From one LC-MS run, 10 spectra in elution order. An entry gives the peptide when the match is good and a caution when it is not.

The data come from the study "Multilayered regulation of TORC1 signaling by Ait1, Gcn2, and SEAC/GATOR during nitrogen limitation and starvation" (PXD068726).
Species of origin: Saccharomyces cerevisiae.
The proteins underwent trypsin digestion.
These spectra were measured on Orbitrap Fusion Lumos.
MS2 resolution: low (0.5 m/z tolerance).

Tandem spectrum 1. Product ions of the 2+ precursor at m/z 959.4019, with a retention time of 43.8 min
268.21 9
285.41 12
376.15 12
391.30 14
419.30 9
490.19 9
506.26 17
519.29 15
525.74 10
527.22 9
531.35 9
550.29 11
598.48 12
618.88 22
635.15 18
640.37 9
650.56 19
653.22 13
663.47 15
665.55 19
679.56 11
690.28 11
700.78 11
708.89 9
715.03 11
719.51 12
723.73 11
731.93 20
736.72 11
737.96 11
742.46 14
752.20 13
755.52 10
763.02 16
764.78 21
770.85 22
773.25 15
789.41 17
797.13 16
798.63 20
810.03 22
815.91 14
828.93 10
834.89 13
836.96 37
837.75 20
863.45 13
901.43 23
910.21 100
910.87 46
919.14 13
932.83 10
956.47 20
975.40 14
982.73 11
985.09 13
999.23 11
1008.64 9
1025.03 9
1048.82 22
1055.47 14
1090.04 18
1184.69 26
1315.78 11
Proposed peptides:
1. KRAASEES[Phospho]DVEEDEDK via the M+1 peak (about even)
2. KRAAS[Phospho]EESDVEEDEDK via the M+1 peak (about even)
Measured neutral mass: 1916.789 Da (M+1 peak)
Fragment annotation (first sequence): 910.21 = p-H3PO4^2; 836.96 = b15-H3PO4^2; 1184.69 = b11-H3PO4; 956.47 = b9-H3PO4; 635.15 = y5; 506.26 = y4; 1055.47 = b10-H3PO4; 391.30 = y3; 863.45 = y7; 285.41 = b2; 715.03 = b13-H3PO4^2; 268.21 = b2-NH3

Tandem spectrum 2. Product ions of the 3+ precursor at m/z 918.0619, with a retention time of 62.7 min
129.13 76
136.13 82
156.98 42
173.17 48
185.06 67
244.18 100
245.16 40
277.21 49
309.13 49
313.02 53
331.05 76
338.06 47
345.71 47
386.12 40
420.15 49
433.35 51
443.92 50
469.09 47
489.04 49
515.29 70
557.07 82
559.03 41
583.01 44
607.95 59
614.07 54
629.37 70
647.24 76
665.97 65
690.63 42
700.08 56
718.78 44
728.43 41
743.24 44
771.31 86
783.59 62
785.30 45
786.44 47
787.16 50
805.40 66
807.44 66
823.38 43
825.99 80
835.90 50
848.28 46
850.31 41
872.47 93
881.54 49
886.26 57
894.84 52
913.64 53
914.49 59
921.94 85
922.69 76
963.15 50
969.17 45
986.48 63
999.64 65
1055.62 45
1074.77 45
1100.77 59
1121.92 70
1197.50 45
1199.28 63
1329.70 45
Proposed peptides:
1. SSSASNEFVPNTSDNNNNSNNHNMR via the M+1 peak (highly likely)
Matched intensity: 11%
Measured neutral mass: 2751.164 Da (M+1 peak)
Order taken from the database: S1-V9, P10-N17, H22-R25
Fragment annotation: 872.47 = y7; 921.94 = y16^2; 557.07 = y4; 986.48 = y8; 420.15 = y3 or b5; 785.30 = y6

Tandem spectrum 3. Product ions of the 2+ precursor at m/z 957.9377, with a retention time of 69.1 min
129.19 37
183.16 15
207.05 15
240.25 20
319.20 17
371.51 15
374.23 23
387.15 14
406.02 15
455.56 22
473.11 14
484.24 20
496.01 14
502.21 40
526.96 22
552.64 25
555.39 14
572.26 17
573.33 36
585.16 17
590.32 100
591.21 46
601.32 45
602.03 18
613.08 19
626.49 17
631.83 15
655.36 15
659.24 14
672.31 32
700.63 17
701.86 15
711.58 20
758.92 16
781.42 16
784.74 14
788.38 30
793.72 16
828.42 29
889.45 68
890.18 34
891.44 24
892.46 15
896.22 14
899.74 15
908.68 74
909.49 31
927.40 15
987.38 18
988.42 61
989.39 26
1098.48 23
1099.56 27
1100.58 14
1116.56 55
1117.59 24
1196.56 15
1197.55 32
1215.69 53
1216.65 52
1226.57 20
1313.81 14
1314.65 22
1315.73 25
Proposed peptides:
1. KEEDVVQVTES[Phospho]PSSGSR via the M+1 peak (highly likely)
Matched intensity: 57%
Measured neutral mass: 1913.861 Da (M+1 peak)
Order taken from the database: K1-E3, V6-Q7, T9-S11, G15-R17
Fragment annotation: 590.32 = y6; 908.68 = p-H3PO4^2; 889.45 = y9-H3PO4; 988.42 = y10-H3PO4; 1116.56 = y11-H3PO4; 1215.69 = y12-H3PO4; 591.21 = y6 M+1; 601.32 = b5; 502.21 = b4; 573.33 = a5 or y6-NH3; 672.31 = a6; 788.38 = y8-H3PO4; 828.42 = b7; 989.39 = y10-H3PO4 M+1; 1117.59 = y11-H3PO4 M+1; 1314.65 = y13-H3PO4; 240.25 = b2-H2O; 484.24 = b4-H2O; 1226.57 = b11-H3PO4; 711.58 = b12^2; 987.38 = y9; 572.26 = y6-H2O; 319.20 = y3; 406.02 = y4; 1196.56 = y11-H2O; 927.40 = b8; 1313.81 = y12; 659.24 = y7-H3PO4; 387.15 = b3

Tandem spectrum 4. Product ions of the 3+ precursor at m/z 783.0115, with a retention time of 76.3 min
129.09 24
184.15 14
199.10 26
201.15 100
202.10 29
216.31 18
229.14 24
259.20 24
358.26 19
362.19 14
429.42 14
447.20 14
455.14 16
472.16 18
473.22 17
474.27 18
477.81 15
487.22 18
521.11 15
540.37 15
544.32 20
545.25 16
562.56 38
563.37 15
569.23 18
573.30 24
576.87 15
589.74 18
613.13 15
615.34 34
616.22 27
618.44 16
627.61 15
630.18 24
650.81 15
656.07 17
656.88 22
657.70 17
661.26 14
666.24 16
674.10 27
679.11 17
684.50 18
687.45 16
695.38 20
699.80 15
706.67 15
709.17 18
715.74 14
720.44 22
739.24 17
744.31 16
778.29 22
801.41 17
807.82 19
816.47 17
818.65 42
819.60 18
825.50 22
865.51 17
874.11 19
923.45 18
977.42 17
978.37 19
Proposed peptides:
1. DIEEINSTSS[Phospho]NVGKDDAENTK via the M+1 peak (about even)
2. DIEEINSTS[Phospho]SNVGKDDAENTK via the M+1 peak (less likely)
3. DIEEINS[Phospho]TSSNVGKDDAENTK via the M+1 peak (less likely)
4. DIEEINST[Phospho]SSNVGKDDAENTK via the M+1 peak (less likely)
Measured neutral mass: 2346.013 Da (M+1 peak)
Fragment annotation (first sequence): 201.15 = a2; 562.56 = y5; 229.14 = b2; 544.32 = y5-H2O; 874.11 = y16^2; 358.26 = b3; 474.27 = y4-NH3; 487.22 = b4; 977.42 = y9; 801.41 = b7; 563.37 = y5 M+1; 362.19 = y3

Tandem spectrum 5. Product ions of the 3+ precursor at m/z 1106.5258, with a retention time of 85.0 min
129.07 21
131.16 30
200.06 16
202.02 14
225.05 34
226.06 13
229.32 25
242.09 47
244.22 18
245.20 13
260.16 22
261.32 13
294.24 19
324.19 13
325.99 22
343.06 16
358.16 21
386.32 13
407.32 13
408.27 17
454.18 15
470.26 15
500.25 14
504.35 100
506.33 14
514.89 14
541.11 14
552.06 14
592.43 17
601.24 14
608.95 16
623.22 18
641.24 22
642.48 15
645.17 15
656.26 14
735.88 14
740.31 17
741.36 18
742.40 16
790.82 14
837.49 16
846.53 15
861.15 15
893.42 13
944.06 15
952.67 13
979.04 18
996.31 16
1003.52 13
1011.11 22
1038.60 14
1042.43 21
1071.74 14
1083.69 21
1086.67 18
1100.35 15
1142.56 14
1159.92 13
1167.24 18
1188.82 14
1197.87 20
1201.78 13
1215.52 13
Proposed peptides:
1. LQNNNSSSSAMNITNNNNSNNSNIQHPFLK via the M+1 peak (about even)
2. LQNNNSSSSAMNITNN[Deamidated]NNSNNSNIQHPFLK (less likely)
3. LQNNNSSSSAMNITN[Deamidated]NNNSNNSNIQHPFLK (less likely)
4. LQNNNSSSSAMNITNNN[Deamidated]NSNNSNIQHPFLK (less likely)
Measured neutral mass: 3316.556 Da (M+1 peak)
Fragment annotation (first sequence): 504.35 = y4; 242.09 = b2; 225.05 = b2-NH3; 641.24 = y5; 260.16 = y2; 1083.69 = y9; 129.07 = y1-H2O; 741.36 = b7-NH3; 740.31 = b7-H2O; 470.26 = b4; 1100.35 = p-H2O^3; 407.32 = y3; 1003.52 = b10 or b19^2

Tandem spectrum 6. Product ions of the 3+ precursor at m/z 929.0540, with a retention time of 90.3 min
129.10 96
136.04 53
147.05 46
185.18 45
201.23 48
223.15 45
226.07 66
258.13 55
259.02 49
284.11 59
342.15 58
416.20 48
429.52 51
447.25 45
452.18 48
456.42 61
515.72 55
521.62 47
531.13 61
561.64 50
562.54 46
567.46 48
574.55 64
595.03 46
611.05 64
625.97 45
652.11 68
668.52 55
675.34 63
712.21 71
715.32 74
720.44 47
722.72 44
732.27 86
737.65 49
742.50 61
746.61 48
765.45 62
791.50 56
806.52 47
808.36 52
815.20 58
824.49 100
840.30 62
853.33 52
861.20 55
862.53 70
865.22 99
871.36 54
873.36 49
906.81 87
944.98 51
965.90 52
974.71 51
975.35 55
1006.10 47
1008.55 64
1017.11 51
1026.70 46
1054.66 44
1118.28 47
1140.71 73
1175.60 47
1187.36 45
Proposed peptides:
1. MPEDTTDVEQVAS[Phospho]PNDNESNPSEAK via the M+1 peak (about even)
2. MPEDT[Phospho]TDVEQVASPNDNESNPSEAK via the M+1 peak (less likely)
3. MPEDTT[Phospho]DVEQVASPNDNESNPSEAK via the M+1 peak (less likely)
Measured neutral mass: 2784.140 Da (M+1 peak)
Fragment annotation (first sequence): 732.27 = y7; 675.34 = b6; 742.50 = b13^2; 531.13 = y5; 861.20 = y8; 975.35 = y9; 1026.70 = b18^2; 147.05 = y1

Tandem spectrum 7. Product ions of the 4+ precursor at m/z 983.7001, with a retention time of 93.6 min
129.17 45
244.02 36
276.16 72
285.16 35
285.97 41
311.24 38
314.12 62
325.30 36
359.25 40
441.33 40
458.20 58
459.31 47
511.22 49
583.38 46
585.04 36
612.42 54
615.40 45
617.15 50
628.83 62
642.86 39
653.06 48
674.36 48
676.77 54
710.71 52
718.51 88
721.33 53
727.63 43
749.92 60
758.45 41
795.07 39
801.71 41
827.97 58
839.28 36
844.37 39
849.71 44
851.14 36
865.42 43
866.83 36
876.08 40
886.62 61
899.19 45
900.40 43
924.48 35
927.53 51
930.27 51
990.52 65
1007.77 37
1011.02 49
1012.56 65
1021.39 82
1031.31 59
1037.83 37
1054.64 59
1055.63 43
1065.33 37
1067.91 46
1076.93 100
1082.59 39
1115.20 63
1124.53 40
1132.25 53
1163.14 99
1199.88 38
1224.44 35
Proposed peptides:
1. DKDVPM[Oxidation]VDSHEATEEPPTTSTNT[Phospho]PSFPHLAQEQAK via the M+1 peak (less likely)
2. DKDVPM[Oxidation]VDS[Phospho]HEATEEPPTTSTNTPSFPHLAQEQAK via the M+1 peak (less likely)
3. DKDVPM[Oxidation]VDSHEATEEPPTTS[Phospho]TNTPSFPHLAQEQAK via the M+1 peak (less likely)
4. DKDVPM[Oxidation]VDSHEATEEPPTT[Phospho]STNTPSFPHLAQEQAK via the M+1 peak (less likely)
Measured neutral mass: 3930.771 Da (M+1 peak)
Fragment annotation (first sequence): 1021.39 = y9; 458.20 = b4; 721.33 = b13^2; 674.36 = y6; 1067.91 = y19^2; 359.25 = b3; 1199.88 = b22^2; 244.02 = b2; 924.48 = y8

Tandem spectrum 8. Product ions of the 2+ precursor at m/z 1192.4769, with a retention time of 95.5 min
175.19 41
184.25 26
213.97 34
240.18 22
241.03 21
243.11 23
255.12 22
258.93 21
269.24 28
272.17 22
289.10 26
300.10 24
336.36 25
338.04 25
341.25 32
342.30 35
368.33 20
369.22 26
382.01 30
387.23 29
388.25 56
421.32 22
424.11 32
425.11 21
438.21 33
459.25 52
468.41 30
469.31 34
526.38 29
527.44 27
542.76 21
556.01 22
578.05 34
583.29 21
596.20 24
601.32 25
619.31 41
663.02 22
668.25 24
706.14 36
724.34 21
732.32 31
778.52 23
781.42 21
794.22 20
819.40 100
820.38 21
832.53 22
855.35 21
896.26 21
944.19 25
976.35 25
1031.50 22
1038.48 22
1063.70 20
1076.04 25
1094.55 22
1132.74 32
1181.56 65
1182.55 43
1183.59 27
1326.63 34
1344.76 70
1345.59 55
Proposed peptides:
1. GAGGGSS[Phospho]AGN[Deamidated]GSVYSC[Carbamidomethyl]DSLC[Carbamidomethyl]AVNR (highly likely)
Matched intensity: 40%
Measured neutral mass: 2382.939 Da
Order taken from the database: G1-G4, S7-V13, C16-D17
Fragment annotation: 819.40 = y7; 1344.76 = y11; 1181.56 = y10; 388.25 = y3; 1345.59 = y11 M+1; 459.25 = y4; 1182.55 = y10 M+1; 619.31 = y5; 175.19 = y1; 732.32 = y6; 387.23 = b6; 369.22 = b6-H2O; 289.10 = y2; 601.32 = y5-H2O; 300.10 = b5; 243.11 = b4; 1094.55 = y9; 272.17 = a5 or y2-NH3; 820.38 = y7 M+1

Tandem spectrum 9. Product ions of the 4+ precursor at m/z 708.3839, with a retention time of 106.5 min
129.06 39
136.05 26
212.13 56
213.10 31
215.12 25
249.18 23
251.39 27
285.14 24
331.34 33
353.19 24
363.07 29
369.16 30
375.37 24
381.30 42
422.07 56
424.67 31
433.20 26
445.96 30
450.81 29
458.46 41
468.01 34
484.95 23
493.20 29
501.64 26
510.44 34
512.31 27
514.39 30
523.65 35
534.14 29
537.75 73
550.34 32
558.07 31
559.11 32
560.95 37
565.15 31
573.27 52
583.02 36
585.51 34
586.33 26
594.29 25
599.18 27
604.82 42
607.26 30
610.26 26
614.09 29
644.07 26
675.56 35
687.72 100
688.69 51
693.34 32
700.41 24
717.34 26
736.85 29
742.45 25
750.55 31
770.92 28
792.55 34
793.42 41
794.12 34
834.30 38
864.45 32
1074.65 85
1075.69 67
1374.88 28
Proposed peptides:
1. ES[Phospho]KGTPPLNQLPNPAMPLLHRPTLK via the M+1 peak (about even)
2. ESKGT[Phospho]PPLNQLPNPAMPLLHRPTLK via the M+1 peak (less likely)
Measured neutral mass: 2829.506 Da (M+1 peak)
Fragment annotation (first sequence): 687.72 = y12^2; 1074.65 = y9; 458.46 = y4; 793.42 = y14^2; 129.06 = y1-H2O; 583.02 = b5; 864.45 = y7; 565.15 = b5-H2O; 445.96 = b8^2

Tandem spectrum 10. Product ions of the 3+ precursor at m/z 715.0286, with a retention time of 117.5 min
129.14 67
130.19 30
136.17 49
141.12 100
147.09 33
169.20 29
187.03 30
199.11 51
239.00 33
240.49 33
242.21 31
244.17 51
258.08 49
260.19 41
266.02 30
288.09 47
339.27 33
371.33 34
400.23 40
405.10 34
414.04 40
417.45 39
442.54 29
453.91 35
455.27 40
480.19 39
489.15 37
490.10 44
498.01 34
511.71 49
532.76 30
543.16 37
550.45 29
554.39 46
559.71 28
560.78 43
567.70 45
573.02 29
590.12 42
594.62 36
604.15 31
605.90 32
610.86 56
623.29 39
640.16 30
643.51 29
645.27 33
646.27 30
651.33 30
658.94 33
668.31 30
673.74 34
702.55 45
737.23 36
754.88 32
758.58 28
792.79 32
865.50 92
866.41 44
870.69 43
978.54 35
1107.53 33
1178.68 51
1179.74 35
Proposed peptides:
1. S[Phospho]VNDNQLLAEIGYKQELK via the M+1 peak (almost certain)
Matched intensity: 28%
Measured neutral mass: 2142.064 Da (M+1 peak)
Order taken from the database: S1-L8, G12-Y13, K14-E16
Fragment annotation: 865.50 = y7; 129.14 = y1-H2O; 1178.68 = y10; 136.17 = imm. Y; 554.39 = y9^2; 866.41 = y7 M+1; 590.12 = y10^2; 260.19 = y2; 978.54 = y8; 1179.74 = y10 M+1; 239.00 = a2; 1107.53 = y9; 147.09 = y1; 645.27 = y5; 242.21 = y2-H2O; 169.20 = b2-H3PO4